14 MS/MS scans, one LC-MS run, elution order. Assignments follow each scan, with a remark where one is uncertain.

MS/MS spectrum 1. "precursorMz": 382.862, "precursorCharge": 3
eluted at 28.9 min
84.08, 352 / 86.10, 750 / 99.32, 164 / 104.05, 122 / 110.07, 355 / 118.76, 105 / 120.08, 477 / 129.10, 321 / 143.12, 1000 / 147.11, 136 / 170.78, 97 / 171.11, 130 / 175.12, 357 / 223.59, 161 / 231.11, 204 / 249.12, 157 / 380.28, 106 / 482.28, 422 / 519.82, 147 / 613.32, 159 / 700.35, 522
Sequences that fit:
  AVEFSMGHIR (confidence 0.90)
Fragment matches: 86.10 = immonium L/I, 104.05 = immonium M, 110.07 = immonium H, 120.08 = immonium F, 143.12 = a2+, 171.11 = b2+, 175.12 = y1+, 482.28 = y4+, 613.32 = y5+, 700.35 = y6+

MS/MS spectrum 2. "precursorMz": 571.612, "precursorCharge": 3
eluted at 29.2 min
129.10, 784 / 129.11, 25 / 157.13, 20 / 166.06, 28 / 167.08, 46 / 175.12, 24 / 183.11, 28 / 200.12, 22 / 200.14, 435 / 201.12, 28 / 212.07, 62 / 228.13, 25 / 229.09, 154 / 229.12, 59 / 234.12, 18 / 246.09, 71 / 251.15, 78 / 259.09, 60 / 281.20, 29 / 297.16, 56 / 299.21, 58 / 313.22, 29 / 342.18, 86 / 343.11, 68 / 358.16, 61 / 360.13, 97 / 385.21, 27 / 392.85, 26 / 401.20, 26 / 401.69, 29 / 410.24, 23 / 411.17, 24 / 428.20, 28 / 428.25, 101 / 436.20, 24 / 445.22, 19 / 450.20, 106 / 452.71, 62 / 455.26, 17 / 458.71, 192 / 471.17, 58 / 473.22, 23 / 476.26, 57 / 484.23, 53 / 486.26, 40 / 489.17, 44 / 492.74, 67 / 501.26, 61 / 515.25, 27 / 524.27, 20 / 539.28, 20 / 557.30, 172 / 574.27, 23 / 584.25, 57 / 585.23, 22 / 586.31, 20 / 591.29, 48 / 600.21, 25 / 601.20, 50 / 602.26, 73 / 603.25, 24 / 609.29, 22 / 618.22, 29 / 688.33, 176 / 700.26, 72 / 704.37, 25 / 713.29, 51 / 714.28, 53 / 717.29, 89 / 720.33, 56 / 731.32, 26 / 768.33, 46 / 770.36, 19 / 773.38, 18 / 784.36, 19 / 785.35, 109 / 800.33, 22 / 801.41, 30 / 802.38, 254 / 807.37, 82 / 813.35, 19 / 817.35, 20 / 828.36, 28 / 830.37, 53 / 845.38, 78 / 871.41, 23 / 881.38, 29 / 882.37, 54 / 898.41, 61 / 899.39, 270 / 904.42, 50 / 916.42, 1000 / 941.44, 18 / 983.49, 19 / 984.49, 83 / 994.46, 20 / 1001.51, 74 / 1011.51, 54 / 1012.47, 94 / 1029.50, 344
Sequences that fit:
  IHPSSLSSPSEDGMLR (confidence 0.90)
Fragment matches: 129.11 = immonium R, 175.12 = y1+, 251.15 = b2+, 452.71 = y8++, 476.26 = y4+, 574.27 = y5-NH3+, 591.29 = y5+, 704.37 = b7-H2O+, 720.33 = y6+, 807.37 = y7+, 904.42 = y8+

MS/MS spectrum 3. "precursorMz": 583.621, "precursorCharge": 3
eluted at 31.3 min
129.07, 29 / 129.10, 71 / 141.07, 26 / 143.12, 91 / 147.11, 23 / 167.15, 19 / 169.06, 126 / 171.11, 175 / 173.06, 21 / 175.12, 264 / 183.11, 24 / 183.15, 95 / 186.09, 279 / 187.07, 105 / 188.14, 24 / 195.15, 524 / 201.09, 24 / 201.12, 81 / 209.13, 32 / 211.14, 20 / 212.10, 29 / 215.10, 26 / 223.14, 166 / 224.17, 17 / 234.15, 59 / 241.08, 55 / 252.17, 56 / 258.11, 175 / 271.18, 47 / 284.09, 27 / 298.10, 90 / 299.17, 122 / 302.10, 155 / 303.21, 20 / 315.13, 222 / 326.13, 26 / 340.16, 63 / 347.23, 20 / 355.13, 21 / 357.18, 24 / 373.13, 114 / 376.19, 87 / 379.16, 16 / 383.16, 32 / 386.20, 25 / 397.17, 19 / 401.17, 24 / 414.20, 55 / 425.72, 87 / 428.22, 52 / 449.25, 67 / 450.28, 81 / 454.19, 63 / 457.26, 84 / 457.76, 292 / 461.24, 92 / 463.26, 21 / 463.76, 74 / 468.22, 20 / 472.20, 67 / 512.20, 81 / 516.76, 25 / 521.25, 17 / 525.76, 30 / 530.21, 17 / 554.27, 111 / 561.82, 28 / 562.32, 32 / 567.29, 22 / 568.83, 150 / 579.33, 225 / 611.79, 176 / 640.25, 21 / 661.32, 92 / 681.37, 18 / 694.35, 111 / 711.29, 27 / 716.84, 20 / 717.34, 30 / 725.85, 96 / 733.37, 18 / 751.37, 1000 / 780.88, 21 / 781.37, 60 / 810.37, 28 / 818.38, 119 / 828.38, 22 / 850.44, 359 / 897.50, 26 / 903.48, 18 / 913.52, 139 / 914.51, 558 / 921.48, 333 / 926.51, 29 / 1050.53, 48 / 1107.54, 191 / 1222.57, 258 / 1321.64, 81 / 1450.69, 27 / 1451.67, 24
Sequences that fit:
  LENDLNEELM[+15.9949]GQLSK (confidence 0.55)
  something else (confidence 0.45)
Fragment matches: 129.10 = y1-H2O+, 147.11 = y1+, 234.15 = y2+, 340.16 = b3-NH3+, 347.23 = y3+, 357.18 = b3+, 454.19 = b4-H2O+, 461.24 = y8++, 472.20 = b4+, 516.76 = y9-H2O++, 525.76 = y9++, 567.29 = b5-H2O+, 810.37 = b7-H2O+, 818.38 = y14++, 828.38 = b7+, 903.48 = y8-H2O+, 921.48 = y8+, 1050.53 = y9+

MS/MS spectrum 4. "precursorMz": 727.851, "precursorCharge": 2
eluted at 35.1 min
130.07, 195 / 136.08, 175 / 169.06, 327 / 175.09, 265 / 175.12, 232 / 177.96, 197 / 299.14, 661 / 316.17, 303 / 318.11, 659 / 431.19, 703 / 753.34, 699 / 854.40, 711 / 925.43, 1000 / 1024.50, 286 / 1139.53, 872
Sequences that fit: none found

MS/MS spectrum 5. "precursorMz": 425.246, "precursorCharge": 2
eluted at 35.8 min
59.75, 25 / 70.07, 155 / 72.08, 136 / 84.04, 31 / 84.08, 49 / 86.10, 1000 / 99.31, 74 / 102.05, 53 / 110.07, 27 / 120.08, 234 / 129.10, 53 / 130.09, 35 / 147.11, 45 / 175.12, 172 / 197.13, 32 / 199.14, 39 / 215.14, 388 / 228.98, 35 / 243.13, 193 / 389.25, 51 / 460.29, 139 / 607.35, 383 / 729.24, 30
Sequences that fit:
  LEFATIR (confidence 0.75)
  something else (confidence 0.25)
Fragment matches: 84.04 = immonium E-H2O, 86.10 = immonium L/I, 102.05 = immonium E, 120.08 = immonium F, 175.12 = y1+, 215.14 = a2+, 243.13 = b2+, 389.25 = y3+, 460.29 = y4+, 607.35 = y5+

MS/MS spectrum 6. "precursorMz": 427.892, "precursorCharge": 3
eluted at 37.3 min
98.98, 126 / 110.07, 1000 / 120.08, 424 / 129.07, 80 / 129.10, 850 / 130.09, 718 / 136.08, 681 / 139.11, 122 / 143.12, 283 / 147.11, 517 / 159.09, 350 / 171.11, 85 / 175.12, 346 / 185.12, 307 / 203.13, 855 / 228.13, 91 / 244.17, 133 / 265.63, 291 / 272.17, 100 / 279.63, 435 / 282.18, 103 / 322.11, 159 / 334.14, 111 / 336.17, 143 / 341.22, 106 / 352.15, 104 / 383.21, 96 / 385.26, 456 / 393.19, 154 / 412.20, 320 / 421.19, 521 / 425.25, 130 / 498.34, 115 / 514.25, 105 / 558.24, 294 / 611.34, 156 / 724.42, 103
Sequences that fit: no reliable match

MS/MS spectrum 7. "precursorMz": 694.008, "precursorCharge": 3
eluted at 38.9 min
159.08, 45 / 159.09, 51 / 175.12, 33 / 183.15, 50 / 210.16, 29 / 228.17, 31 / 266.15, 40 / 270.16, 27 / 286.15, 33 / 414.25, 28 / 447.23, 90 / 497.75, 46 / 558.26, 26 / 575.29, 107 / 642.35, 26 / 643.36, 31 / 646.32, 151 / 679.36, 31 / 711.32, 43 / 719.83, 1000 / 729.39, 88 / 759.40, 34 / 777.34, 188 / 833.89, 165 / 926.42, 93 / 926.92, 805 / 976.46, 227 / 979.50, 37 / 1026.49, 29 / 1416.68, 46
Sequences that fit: not identified

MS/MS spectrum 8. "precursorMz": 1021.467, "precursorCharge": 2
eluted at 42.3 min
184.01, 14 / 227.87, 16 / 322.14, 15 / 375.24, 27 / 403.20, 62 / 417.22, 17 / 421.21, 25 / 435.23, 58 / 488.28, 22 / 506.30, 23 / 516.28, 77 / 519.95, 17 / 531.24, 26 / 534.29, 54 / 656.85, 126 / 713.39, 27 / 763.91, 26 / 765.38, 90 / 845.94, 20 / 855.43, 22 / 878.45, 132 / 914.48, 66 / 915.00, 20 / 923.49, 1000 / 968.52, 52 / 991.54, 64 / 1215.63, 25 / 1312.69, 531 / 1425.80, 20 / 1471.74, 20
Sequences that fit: not identified

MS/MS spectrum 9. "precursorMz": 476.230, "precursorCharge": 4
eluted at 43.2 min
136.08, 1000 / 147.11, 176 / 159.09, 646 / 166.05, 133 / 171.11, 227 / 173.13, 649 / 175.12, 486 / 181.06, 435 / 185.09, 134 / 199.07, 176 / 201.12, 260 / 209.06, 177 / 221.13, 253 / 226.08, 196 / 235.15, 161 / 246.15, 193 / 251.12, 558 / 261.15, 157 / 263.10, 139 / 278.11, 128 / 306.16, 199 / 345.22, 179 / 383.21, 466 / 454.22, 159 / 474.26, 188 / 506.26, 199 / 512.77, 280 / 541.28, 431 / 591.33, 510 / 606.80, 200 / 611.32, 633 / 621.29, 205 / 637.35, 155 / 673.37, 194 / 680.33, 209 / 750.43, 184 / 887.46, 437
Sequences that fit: unassigned

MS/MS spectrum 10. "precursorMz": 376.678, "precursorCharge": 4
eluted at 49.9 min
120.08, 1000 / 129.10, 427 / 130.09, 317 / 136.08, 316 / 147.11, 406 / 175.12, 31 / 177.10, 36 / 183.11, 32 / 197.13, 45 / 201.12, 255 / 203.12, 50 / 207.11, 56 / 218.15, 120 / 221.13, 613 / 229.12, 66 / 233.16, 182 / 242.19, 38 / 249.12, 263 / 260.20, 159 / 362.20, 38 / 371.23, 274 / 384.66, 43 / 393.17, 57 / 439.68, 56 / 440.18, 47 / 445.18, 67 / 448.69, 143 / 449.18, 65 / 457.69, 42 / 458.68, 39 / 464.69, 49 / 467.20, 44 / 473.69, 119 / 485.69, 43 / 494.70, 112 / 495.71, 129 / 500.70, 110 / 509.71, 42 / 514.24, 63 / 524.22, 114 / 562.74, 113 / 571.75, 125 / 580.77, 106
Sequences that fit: no peptide assigned

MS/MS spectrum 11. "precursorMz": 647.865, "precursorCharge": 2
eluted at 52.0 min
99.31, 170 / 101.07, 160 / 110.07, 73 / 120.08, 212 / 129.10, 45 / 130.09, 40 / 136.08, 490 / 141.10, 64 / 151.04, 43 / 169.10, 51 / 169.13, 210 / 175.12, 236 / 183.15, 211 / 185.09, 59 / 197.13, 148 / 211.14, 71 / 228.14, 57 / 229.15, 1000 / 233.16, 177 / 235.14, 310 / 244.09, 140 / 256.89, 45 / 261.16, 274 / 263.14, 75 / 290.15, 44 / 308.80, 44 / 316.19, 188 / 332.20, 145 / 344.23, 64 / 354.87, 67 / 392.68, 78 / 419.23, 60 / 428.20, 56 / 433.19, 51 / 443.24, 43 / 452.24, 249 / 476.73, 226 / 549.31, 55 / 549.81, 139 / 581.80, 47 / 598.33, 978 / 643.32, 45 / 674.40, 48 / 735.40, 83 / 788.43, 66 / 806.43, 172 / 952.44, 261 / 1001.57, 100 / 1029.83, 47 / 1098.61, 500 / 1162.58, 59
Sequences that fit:
  VPPNVNLSLWR (confidence 0.95)
Fragment matches: 169.13 = a2+, 175.12 = y1+, 197.13 = b2+, 549.81 = y9++, 598.33 = y10++, 674.40 = y5+, 1098.61 = y9+

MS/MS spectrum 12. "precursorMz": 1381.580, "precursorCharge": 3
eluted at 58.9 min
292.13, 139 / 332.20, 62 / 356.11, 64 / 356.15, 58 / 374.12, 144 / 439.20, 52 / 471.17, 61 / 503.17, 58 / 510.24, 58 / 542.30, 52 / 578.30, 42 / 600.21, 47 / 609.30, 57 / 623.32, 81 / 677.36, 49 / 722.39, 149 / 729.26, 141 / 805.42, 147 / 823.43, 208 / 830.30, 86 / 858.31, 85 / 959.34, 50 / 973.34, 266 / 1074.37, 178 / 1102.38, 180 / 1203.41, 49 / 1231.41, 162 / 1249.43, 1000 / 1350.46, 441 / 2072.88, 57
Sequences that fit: no peptide assigned

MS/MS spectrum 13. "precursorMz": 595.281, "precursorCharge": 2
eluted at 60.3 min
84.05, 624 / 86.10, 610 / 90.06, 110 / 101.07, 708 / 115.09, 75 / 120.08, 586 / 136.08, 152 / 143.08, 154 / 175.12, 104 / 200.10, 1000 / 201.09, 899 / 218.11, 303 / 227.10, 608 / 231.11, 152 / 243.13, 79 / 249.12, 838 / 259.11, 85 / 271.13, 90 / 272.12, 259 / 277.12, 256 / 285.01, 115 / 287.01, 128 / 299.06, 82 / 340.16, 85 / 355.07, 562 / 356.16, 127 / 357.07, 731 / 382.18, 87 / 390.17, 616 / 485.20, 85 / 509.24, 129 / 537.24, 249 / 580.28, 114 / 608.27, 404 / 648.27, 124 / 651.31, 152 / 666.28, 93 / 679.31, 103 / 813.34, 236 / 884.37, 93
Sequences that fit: no reliable match

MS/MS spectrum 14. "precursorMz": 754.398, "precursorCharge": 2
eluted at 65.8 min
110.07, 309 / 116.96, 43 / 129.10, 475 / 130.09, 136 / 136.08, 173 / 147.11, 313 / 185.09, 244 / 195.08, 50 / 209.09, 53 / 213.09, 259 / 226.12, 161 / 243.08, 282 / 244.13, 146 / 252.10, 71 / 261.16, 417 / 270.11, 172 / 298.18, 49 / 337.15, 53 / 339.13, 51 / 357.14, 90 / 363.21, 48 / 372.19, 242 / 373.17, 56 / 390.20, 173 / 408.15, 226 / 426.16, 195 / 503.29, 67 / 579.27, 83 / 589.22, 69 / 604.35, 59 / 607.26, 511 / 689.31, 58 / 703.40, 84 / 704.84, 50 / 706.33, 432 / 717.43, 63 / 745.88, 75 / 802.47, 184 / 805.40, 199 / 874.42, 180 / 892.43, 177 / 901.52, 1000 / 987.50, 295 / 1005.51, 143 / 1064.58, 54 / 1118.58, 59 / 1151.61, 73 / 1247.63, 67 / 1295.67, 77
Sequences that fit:
  IFELIHGFTSSEK (confidence 0.70)
  something else (confidence 0.30)
Fragment matches: 110.07 = immonium H, 129.10 = y1-H2O+, 130.09 = y1-NH3+, 147.11 = y1+, 261.16 = b2+, 372.19 = b3-H2O+, 390.20 = b3+, 503.29 = b4+, 745.88 = p-NH3++, 874.42 = y8-H2O+, 892.43 = y8+, 987.50 = y9-H2O+, 1005.51 = y9+, 1118.58 = y10+, 1247.63 = y11+

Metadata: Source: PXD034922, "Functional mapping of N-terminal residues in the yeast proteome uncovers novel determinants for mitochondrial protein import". Sample source (organism): Saccharomyces cerevisiae. Conditions of this sample: strain: BY4741; material: cells; genotype: ARD1-protein A tagged; treatment: bait Ard1p (NatA); extract: IgG affinity purification of translating ribosomes (sel-TRAP). The protease here was trypsin. Spectra were recorded on Q Exactive using HCD fragmentation.